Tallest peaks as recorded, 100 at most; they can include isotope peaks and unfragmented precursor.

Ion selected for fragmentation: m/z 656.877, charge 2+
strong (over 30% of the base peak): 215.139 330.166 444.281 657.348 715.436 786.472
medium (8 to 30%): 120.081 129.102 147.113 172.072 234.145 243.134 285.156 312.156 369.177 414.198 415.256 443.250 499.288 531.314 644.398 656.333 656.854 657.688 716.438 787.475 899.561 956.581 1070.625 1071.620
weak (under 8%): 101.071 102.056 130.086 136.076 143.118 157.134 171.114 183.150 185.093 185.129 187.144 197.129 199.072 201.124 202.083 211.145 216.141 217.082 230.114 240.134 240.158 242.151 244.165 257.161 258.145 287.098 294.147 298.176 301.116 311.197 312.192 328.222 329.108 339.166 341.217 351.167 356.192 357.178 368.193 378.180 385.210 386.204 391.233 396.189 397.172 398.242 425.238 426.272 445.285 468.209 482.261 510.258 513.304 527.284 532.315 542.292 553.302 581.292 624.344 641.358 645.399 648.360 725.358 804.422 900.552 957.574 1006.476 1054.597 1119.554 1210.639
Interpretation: LENGLAALSPLSK
Conf.: high
Modifications: none
Molecular formula: C58H101N15O19
Theoretical neutral mass: 1311.7398 Da
Explained intensity: 68%
Bonds covered: 10 of 12
Protein: Rho guanine nucleotide exchange factor 40 (ARHGEF40, Q8TER5)
Organism: Homo sapiens
Observed mass: 1311.739 Da
Stretches of unproven order: L1-E2, P10-L11
Fragment annotation:
mz,ion
102.06,Imm-E
129.10,y1-H2O
130.09,y1-NH3
143.12,internal-GL-CO
147.11,y1
157.13,internal-LA-CO
171.11,internal-GL
172.07,internal-NG
183.15,internal-PL-CO
185.09,internal-SP
185.13,internal-LA
201.12,internal-LS
211.15,internal-PL
215.14,a2
216.14,a2 isotope
234.15,y2
242.15,internal-GLA
243.13,b2
285.16,internal-NGL
298.18,internal-LSP
301.12,internal-ENG
339.17,b3-H2O
356.19,internal-NGLA
357.18,b3
385.21,internal-SPLS
386.20,a4
396.19,b4-H2O
397.17,b4-NH3
414.20,b4
426.27,y4-H2O
444.28,y4
445.29,y4 isotope
499.29,a5
510.26,b5-NH3
513.30,y5-H2O
527.28,b5
531.31,y5
532.32,y5 isotope
581.29,b6-NH3
644.40,y6
645.40,y6 isotope
648.36,precursor-NH3 2+
715.44,y7
716.44,y7 isotope
786.47,y8
787.48,y8 isotope
899.56,y9
956.58,y10
1070.63,y11
1071.62,y11 isotope

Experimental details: The analysed material came from Homo sapiens. Experimental condition: method: Q Exactive, LC-MS/MS. The proteins underwent trypsin digestion. Fragmentation by HCD.